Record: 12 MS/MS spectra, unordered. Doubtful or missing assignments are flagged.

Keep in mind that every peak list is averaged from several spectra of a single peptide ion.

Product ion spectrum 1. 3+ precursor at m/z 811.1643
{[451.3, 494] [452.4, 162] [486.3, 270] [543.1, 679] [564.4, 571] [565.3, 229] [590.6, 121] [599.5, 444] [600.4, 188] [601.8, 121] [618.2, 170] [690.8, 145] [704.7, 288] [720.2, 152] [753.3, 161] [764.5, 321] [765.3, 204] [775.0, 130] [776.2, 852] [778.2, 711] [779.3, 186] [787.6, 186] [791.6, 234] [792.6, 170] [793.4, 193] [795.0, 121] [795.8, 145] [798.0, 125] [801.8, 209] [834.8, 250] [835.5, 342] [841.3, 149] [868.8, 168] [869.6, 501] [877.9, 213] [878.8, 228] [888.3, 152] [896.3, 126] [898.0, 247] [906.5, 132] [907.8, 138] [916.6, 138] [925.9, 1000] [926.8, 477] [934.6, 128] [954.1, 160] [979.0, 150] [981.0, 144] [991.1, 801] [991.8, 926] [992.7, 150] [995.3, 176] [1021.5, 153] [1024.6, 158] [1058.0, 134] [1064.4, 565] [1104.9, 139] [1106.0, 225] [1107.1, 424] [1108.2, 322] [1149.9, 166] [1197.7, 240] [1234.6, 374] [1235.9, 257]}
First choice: (+304.21)-DATIEHLLPIFLSLLK(+304.21)
Estimated probability: 0.99
Interpreted peaks: 451.3 y1; 452.4 y1 iso1; 486.3 b6^2+; 543.1 b7^2+; 564.4 y2; 565.3 y2 iso1; 599.5 b8^2+; 618.2 y8^2+; 704.7 b10^2+; 764.5 y4; 765.3 y4 iso1; 778.2 b11^2+; 834.8 b12^2+; 934.6 b14^2+; 991.1 b15^2+; 1024.6 y6; 1197.7 b8

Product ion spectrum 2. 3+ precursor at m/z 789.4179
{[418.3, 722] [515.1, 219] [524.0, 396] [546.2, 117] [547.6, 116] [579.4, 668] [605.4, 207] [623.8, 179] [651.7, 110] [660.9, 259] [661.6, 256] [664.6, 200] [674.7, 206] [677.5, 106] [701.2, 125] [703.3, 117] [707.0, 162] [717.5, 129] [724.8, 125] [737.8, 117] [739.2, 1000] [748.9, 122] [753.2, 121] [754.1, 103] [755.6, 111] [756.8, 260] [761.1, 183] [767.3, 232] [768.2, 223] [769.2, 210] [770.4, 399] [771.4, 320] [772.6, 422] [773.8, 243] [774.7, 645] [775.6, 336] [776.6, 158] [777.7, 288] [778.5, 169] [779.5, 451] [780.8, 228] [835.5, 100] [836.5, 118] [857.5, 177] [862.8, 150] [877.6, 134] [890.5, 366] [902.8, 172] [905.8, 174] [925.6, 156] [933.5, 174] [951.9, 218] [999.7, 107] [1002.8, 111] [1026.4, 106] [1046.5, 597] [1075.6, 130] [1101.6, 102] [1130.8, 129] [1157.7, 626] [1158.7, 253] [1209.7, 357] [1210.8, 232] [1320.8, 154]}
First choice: (+304.21)-Q(+0.98)ISELGIYPAVDPLDSTSR
Estimated probability: 0.90
Interpreted peaks: 524.0 b7^2+; 579.4 y11^2+; 660.9 y12^2+; 717.5 y13^2+; 739.2 b11^2+; 890.5 y8; 933.5 b6; 1002.8 b16^2+; 1157.7 y11; 1158.7 y11 iso1; 1209.7 b8; 1210.8 b8 iso1; 1320.8 y12

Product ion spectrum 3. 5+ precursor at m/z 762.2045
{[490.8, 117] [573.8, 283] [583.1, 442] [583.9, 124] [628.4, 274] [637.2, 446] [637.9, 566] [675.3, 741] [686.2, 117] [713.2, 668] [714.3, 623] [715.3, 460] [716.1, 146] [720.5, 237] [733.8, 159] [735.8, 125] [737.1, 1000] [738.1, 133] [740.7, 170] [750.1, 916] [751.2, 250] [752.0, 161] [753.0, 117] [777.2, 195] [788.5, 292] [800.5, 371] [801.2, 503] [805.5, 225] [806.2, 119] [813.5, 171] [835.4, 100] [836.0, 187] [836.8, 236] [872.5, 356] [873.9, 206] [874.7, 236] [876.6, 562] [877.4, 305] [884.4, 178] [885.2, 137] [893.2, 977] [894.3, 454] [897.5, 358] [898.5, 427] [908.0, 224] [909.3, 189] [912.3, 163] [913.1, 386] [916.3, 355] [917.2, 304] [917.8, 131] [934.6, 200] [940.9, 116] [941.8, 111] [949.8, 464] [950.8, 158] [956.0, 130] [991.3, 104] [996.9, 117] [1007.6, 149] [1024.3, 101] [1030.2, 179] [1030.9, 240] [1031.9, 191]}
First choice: (+304.21)-SQAETGEIK(+304.21)GHYLNATAGTC(+57.02)EEMIK(+304.21)R
Estimated probability: 0.99
Interpreted peaks: 675.3 b13^3+; 713.2 b14^3+; 720.5 y3 or b4; 750.1 y10^2+; 777.2 b9^2+; 805.5 b10^2+; 893.2 y13^2+; 949.8 y14^2+; 1007.6 b7; 1030.2 y22^3+ or b23^3+; 1030.9 y15^2+

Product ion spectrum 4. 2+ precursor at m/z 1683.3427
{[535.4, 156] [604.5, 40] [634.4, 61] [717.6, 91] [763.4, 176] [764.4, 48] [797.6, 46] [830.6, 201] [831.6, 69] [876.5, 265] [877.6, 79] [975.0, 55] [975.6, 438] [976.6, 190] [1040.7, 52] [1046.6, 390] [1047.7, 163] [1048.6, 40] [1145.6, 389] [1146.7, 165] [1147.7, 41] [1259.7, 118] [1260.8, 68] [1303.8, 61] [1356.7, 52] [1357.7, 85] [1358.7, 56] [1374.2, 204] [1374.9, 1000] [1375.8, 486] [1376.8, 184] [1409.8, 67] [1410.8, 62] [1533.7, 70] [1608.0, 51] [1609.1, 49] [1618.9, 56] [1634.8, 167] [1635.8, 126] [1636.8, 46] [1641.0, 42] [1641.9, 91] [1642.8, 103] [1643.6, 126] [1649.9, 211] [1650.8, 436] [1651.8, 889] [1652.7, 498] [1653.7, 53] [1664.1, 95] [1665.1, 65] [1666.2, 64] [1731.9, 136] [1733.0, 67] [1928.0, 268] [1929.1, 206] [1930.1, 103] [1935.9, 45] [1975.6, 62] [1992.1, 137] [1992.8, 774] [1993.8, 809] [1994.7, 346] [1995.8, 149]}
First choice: (+304.21)-DDVELVAVNDPFITTEYM(+15.99)TYMFK(+304.21)
Estimated probability: 0.55
Other possibilities: (+304.21)-DDVELVAVNDPFITTEYMTYM(+15.99)FK(+304.21) [0.45]
Interpreted peaks for the first candidate: 535.4 b2; 634.4 b3; 763.4 b4; 764.4 b4 iso1; 876.5 b5; 877.6 b5 iso1; 975.6 b6; 1046.6 b7; 1047.7 b7 iso1; 1145.6 b8; 1146.7 b8 iso1; 1259.7 b9; 1260.8 b9 iso1; 1303.8 y7; 1356.7 b10-H2O; 1357.7 b10-NH3; 1358.7 b10-NH3 iso1; 1374.9 b10; 1375.8 b10 iso1; 1533.7 y9; 1618.9 b12; 1634.8 y10; 1635.8 y10 iso1; 1731.9 b13; 1733.0 b13 iso1; 1992.1 y13

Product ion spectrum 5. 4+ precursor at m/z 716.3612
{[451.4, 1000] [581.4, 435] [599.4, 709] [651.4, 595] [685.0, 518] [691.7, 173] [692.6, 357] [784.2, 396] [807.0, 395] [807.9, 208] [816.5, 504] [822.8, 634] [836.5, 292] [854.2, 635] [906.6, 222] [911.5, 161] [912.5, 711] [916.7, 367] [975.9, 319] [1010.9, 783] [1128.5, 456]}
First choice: (+304.21)-FESDETN(+0.98)GTAHFLEHMIFK(+304.21)
Estimated probability: 0.90
Interpreted peaks: 451.4 y1; 581.4 b2; 651.4 y14^3+; 685.0 y8^2+; 912.5 b5; 975.9 y14^2+; 1010.9 b15^2+; 1128.5 b7

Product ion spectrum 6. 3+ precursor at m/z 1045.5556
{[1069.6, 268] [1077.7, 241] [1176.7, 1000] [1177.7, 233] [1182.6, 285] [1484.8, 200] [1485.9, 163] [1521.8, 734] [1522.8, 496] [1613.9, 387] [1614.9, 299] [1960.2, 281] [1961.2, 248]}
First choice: (+304.21)-AISQDSGLVPIVEPEILLDGEHDIDR
Estimated probability: 0.60
Interpreted peaks: 1069.6 y9; 1077.7 y19-H2O^2+; 1182.6 y10; 1484.8 b12; 1485.9 b12 iso1; 1521.8 y13; 1522.8 y13 iso1; 1613.9 b13; 1614.9 b13 iso1

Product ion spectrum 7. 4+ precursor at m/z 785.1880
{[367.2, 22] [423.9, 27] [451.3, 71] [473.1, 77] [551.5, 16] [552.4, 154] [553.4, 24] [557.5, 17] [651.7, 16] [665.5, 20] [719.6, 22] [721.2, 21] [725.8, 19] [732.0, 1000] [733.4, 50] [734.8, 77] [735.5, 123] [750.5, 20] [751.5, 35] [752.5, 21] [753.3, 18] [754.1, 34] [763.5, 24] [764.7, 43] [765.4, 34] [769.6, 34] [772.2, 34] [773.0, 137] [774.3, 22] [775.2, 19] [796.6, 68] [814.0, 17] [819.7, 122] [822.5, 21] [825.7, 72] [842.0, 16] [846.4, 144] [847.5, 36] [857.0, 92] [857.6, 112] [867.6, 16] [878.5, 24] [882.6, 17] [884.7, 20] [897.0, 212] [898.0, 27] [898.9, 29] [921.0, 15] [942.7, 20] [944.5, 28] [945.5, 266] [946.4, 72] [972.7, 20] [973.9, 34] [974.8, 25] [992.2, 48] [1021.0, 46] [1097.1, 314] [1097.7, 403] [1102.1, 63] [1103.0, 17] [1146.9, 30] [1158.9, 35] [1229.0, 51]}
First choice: (+304.21)-QENGLVPIVEPEILVDGSHDIQK(+304.21)
Estimated probability: 0.90
Interpreted peaks: 451.3 y1; 732.0 y17^3+ or b11-H2O^2+; 733.4 b4; 846.4 b5; 847.5 b5 iso1; 942.7 y14^2+; 944.5 y5; 945.5 b6; 946.4 b6 iso1; 992.2 y15^2+; 1097.1 y17^2+; 1146.9 y18^2+

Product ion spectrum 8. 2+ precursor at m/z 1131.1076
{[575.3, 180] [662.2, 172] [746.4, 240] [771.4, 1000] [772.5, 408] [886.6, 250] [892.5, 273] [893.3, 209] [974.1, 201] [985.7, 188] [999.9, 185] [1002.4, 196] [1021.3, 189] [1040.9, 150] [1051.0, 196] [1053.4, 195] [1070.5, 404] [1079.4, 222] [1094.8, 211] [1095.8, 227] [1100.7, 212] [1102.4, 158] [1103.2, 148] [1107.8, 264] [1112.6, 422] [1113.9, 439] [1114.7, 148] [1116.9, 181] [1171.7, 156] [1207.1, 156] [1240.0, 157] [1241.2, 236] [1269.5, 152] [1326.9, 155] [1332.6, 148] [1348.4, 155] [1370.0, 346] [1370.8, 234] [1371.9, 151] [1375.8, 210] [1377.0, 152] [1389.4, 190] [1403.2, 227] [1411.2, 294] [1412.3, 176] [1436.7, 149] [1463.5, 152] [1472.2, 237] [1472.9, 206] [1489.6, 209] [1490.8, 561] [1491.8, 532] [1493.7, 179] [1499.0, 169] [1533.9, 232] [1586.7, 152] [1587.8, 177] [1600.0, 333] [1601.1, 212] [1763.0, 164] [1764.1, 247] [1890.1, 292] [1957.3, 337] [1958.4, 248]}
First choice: (+304.21)-GHYTEGAELIDAVLDVVR
Estimated probability: 0.99
Interpreted peaks: 662.2 b3; 771.4 y7; 772.5 y7 iso1; 886.6 y8; 892.5 b5; 999.9 y9; 1002.4 b7-H2O; 1094.8 y10-H2O; 1112.6 y10; 1370.0 y13; 1370.8 y13 iso1; 1375.8 b10; 1377.0 b10 iso1; 1472.9 b11-H2O; 1490.8 b11; 1491.8 b11 iso1; 1499.0 y14; 1600.0 y15; 1601.1 y15 iso1; 1763.0 y16

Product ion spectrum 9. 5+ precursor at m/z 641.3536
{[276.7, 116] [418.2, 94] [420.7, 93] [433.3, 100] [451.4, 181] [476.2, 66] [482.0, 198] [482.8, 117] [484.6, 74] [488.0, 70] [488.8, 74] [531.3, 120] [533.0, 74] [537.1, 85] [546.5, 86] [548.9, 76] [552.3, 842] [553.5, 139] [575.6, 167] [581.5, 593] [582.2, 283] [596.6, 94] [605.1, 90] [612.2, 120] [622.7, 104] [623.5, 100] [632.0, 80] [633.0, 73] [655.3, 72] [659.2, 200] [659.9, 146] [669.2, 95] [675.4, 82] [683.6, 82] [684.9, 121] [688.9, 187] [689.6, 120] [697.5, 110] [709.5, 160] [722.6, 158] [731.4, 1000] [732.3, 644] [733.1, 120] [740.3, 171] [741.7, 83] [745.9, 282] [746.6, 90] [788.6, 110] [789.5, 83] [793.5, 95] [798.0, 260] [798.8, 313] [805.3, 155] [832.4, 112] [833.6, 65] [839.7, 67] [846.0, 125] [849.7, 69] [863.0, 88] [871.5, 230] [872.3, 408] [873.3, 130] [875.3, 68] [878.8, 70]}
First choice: (+304.21)-LYQMQQNGTLLFPAINVNDSVTK(+304.21)
Estimated probability: 0.90
Interpreted peaks: 418.2 b1; 433.3 y1-H2O; 451.4 y1; 552.3 y2; 581.5 b2; 709.5 b3; 731.4 y11^2+; 798.0 b11^2+; 805.3 y12^2+; 871.5 b12^2+

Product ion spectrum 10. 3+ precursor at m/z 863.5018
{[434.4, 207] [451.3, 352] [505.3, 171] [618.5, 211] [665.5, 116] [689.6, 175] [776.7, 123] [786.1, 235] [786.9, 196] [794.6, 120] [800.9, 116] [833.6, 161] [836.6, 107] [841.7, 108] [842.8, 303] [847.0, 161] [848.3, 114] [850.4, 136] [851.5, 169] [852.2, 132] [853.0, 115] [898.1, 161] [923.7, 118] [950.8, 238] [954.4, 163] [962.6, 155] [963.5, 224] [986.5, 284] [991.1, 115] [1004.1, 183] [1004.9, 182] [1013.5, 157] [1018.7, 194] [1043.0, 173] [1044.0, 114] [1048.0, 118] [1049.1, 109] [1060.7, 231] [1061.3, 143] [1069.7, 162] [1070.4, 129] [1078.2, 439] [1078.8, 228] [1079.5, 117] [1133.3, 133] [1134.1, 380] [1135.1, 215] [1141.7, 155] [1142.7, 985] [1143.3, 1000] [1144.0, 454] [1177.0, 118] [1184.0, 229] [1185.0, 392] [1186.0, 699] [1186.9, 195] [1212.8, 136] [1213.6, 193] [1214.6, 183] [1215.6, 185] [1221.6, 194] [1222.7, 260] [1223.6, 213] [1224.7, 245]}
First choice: (+304.21)-EALASLESQK(+304.21)EETIK(+304.21)
Estimated probability: 0.99
Interpreted peaks: 434.4 b1; 451.3 y1; 505.3 b2; 618.5 b3; 665.5 y3; 689.6 b4; 776.7 b5 or y4-H2O; 786.1 y8^2+; 794.6 y4; 833.6 b10^2+; 898.1 b11^2+ or y10-H2O^2+; 923.7 y5; 950.8 y11^2+; 962.6 b12^2+; 986.5 y12^2+; 1013.5 b13^2+; 1018.7 b7; 1043.0 y13^2+; 1078.2 y14^2+

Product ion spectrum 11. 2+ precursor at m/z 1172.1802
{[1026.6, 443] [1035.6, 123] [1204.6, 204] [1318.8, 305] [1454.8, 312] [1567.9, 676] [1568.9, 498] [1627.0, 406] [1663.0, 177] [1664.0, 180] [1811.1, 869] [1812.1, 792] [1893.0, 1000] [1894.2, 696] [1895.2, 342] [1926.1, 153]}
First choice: (+304.21)-LDGQPELFIHIIPDK(+304.21)
Estimated probability: 0.99
Interpreted peaks: 1026.6 y6; 1204.6 b8; 1454.8 b10; 1567.9 b11; 1568.9 b11 iso1; 1663.0 b12-H2O; 1664.0 b12-H2O iso1; 1811.1 y13; 1812.1 y13 iso1; 1893.0 b14; 1894.2 b14 iso1; 1926.1 y14

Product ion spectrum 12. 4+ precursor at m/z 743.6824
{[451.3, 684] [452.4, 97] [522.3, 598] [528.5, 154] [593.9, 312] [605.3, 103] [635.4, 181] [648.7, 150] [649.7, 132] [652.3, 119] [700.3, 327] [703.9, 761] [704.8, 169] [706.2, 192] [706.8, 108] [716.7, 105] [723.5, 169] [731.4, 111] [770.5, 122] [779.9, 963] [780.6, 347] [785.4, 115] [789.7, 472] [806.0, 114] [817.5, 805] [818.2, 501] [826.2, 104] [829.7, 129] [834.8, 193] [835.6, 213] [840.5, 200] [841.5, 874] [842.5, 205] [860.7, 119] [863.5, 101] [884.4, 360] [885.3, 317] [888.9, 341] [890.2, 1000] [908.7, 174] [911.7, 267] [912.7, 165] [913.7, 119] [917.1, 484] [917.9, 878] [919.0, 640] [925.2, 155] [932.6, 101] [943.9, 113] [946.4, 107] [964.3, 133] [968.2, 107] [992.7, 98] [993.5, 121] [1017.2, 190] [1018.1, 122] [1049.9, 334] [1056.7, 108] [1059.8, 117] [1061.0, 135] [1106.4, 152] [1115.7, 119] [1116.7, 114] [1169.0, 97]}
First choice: (+304.21)-AQGLSVGSSLVEEDK(+304.21)LDLAK(+304.21)
Estimated probability: 0.99
Interpreted peaks: 451.3 y1; 452.4 y1 iso1; 522.3 y2; 593.9 b10-H2O^2+; 635.4 y3; 652.3 b11^2+; 863.5 y5; 884.4 y10^2+; 1056.7 y14^2+; 1106.4 y15^2+; 1169.0 b17^2+

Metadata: Organism of origin: Arabidopsis thaliana. Fragmentation method: CID. Fragment m/z values are accurate only to about 0.5.